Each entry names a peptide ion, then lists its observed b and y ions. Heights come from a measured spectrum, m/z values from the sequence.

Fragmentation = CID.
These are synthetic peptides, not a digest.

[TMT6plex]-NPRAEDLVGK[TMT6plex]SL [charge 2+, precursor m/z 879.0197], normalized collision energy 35
BEGIN PEAKS
344.213 8 = b1
456.740 1 = b6^2
562.817 1 = b8^2
576.392 4 = y3
597.367 5 = b3
633.413 17 = y4
658.890 1 = y10^2
668.404 2 = b4
707.417 20 = y11^2
732.482 9 = y5
769.956 40 = b10^2
797.447 15 = b5
813.472 26 = b11^2
845.566 93 = y6
912.474 100 = b6
960.593 12 = y7
1025.558 4 = b7
1089.635 2 = y8
1124.626 9 = b8
1160.672 9 = y9
1181.648 3 = b9
1413.826 6 = y11
END PEAKS

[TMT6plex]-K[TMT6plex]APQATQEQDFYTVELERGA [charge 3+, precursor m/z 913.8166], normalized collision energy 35
BEGIN PEAKS
294.218 1 = b1^2
303.178 3 = y3
329.736 2 = b2^2
432.220 3 = y4
442.292 15 = b4^2
477.810 13 = b5^2
519.267 6 = y9^2
528.334 13 = b6^2
545.304 13 = y5
587.428 13 = b1
592.364 24 = b7^2
656.885 25 = b8^2
658.465 13 = b2
674.347 16 = y6
714.344 1 = y12^2
720.914 24 = b9^2
755.518 1 = b3
773.415 14 = y7
778.865 100 = y13^2
842.894 2 = y14^2
851.962 33 = b11^2
874.463 29 = y8
883.577 11 = b4
893.418 3 = y15^2
933.494 20 = b12^2
954.614 8 = b5
984.017 11 = b13^2
1033.552 7 = b14^2
1037.526 26 = y9
1041.492 3 = y18^2
1055.661 6 = b6
1098.073 20 = b15^2
1154.615 6 = b16^2
1183.720 4 = b7
1184.595 34 = y10
1219.136 7 = b17^2
1299.622 16 = y11
1312.763 4 = b8
1427.680 9 = y12
1556.723 7 = y13
1684.781 2 = y14
1785.829 2 = y15
1856.866 1 = y16
END PEAKS

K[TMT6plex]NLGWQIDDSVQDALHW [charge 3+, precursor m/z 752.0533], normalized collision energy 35
BEGIN PEAKS
321.710 3 = b4^2
342.156 33 = y2
414.750 15 = b5^2
434.719 1 = y7^2
455.240 9 = y3
472.308 13 = b2
478.779 30 = b6^2
526.277 42 = y4
535.321 70 = b7^2
585.392 16 = b3
592.835 19 = b8^2
593.262 26 = y10^2
641.304 63 = y5
642.414 44 = b4
650.348 65 = b9^2
693.864 26 = b10^2
713.833 20 = y12^2
769.363 40 = y6
807.428 43 = b12^2
828.493 21 = b5
835.384 7 = y14^2
864.941 37 = b13^2
868.431 16 = y7
891.926 14 = y15^2
900.460 38 = b14^2
948.947 29 = y16^2
955.463 17 = y8
956.552 100 = b6
1025.531 98 = b16^2
1069.636 3 = b7
1070.490 17 = y9
1184.662 2 = b8
1185.517 36 = y10
1298.601 15 = y11
1299.689 12 = b9
1426.660 5 = y12
END PEAKS

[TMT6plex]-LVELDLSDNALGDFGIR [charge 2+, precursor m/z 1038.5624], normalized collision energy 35
BEGIN PEAKS
343.254 14 = b1
345.224 2 = y3
442.323 16 = b2
492.293 69 = y4
571.365 33 = b3
607.320 2 = y5
664.341 9 = y6
684.449 16 = b4
777.425 7 = y7
799.476 100 = b5
848.462 7 = y8
912.560 22 = b6
962.505 79 = y9
999.592 10 = b7
1077.532 10 = y10
1114.619 59 = b8
1164.564 25 = y11
1228.662 10 = b9
1277.648 72 = y12
1299.699 14 = b10
1392.675 21 = y13
1412.783 12 = b11
1469.805 3 = b12
1505.759 19 = y14
1584.832 42 = b13
1634.802 15 = y15
1731.900 3 = b14
1733.870 15 = y16
1788.922 2 = b15
1902.006 4 = b16
END PEAKS

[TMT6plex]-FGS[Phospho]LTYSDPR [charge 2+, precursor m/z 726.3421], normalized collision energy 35
BEGIN PEAKS
272.172 75 = y2
377.239 1 = b1
601.258 1 = b3
637.294 1 = y5
738.342 1 = y6
851.426 4 = y7
978.453 1 = b6
1065.486 1 = b7
1075.446 2 = y9
1180.512 100 = b8
END PEAKS

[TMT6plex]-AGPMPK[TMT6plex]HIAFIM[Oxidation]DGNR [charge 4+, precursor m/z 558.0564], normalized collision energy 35
BEGIN PEAKS
346.183 14 = y3
358.229 4 = b2
361.169 3 = y6^2
393.235 100 = b7^3
430.930 84 = b8^3
434.703 3 = y7^2
455.282 96 = b3
461.210 7 = y4
470.221 1 = y8^2
503.632 56 = b10^3
520.820 33 = b6^2
526.763 5 = y9^2
541.327 12 = b11^3
548.634 5 = y12^3
586.322 12 = b4
589.349 52 = b7^2
590.338 21 = b12^3
595.293 4 = y10^2
608.246 16 = y5
628.681 37 = b13^3
645.891 5 = b8^2
681.410 5 = b9^2
685.702 3 = b15^3
721.330 10 = y6
754.944 5 = b10^2
811.486 3 = b11^2
822.448 1 = y12^2
868.398 19 = y7
939.435 30 = y8
942.517 1 = b13^2
1052.519 3 = y9
END PEAKS

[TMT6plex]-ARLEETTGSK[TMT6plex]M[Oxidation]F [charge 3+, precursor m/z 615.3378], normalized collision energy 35
BEGIN PEAKS
350.221 50 = b4^2
414.742 100 = b5^2
544.301 50 = b8^2
570.393 50 = b3
587.817 100 = b9^2
END PEAKS

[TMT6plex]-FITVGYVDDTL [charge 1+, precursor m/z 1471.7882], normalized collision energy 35
BEGIN PEAKS
490.323 13 = b2
591.370 18 = b3
690.439 31 = b4
747.460 29 = b5
881.425 1 = y8
910.524 42 = b6
982.473 1 = y9
1009.592 40 = b7
1095.557 2 = y10
1124.619 69 = b8
1239.646 100 = b9
1340.694 38 = b10
END PEAKS

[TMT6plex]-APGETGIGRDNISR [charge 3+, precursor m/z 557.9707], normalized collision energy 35
BEGIN PEAKS
175.119 6 = y1
188.121 1 = y3^2
245.143 3 = y4^2
262.151 3 = y2
301.207 29 = b1
302.656 5 = y5^2
375.235 2 = y3
380.707 2 = y6^2
398.260 2 = b2
409.217 3 = y7^2
455.282 9 = b3
465.759 2 = y8^2
489.278 35 = y4
494.270 4 = y9^2
534.804 12 = b9^2
544.794 100 = y10^2
584.324 51 = b4
592.317 57 = b10^2
604.305 10 = y5
637.826 2 = y12^2
649.339 26 = b11^2
685.372 5 = b5
686.352 83 = y13^2
705.881 24 = b12^2
742.393 25 = b6
749.397 28 = b13^2
760.406 6 = y6
855.477 4 = b7
912.499 1 = b8
END PEAKS